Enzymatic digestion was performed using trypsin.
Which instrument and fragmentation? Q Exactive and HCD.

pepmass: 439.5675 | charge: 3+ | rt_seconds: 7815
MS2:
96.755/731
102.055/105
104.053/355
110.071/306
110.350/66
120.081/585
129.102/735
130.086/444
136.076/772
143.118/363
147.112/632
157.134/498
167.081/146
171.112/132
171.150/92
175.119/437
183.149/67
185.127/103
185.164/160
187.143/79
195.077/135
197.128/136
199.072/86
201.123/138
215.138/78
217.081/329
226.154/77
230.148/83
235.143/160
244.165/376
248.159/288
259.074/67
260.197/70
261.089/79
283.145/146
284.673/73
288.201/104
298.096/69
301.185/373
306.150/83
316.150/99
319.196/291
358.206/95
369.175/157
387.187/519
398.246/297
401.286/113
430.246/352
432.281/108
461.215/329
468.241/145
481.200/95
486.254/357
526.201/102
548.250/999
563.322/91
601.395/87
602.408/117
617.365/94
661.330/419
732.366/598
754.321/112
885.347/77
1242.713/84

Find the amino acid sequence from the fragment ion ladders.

A precursor at m/z 439.5675 with charge 3+ means a neutral mass of 1315.681 Da.

y ladder from the C-terminus, baseline water + proton = 19.018:
y1 147.112: +128.094 = K
y2 244.165: +97.053 = P
y3 301.185: +57.020 = G
y4 461.215: +160.030 = C(+57.02)
y5 548.250: +87.035 = S
y6 661.330: +113.080 = L/I
y7 732.366: +71.036 = A
How far from the last y ion to MH+? 584.32 = residues not identified by this step

b series from the N-terminal end, starting value H+ (1.007):
b2 171.112: +170.105 = a gap, perhaps A + V, or G + L/I
b4 387.187: +216.075 = a gap, perhaps D + T, or E + S
b5 486.254: +99.067 = V

From b 486.254, y 732.366 and the neutral mass: 99.08 = V

Reading, N- to C-terminus: [170.105][216.075]VVALSC[+57.0215]GPK (unresolved stretches are given as masses). Each L may be isoleucine.

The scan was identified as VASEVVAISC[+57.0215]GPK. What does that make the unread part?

170.105: VA, 170.106 by calculation
216.075: SE, 216.075 by calculation
The whole peptide comes to 1315.681 Da, against 1315.681 measured.

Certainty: 99%
Annotated peaks: 102.055 = imm E, 129.102 = y(1)-H2O, 130.086 = y(1)-NH3, 143.118 = a(2), 147.112 = y(1), 171.112 = b(2), 226.154 = y(2)-H2O, 230.148 = a(3), 244.165 = y(2), 301.185 = y(3), 316.150 = int SEV, 369.175 = b(4)-H2O, 387.187 = b(4), 461.215 = y(4), 468.241 = b(5)-H2O, 486.254 = b(5), 548.250 = y(5), 661.330 = y(6), 732.366 = y(7)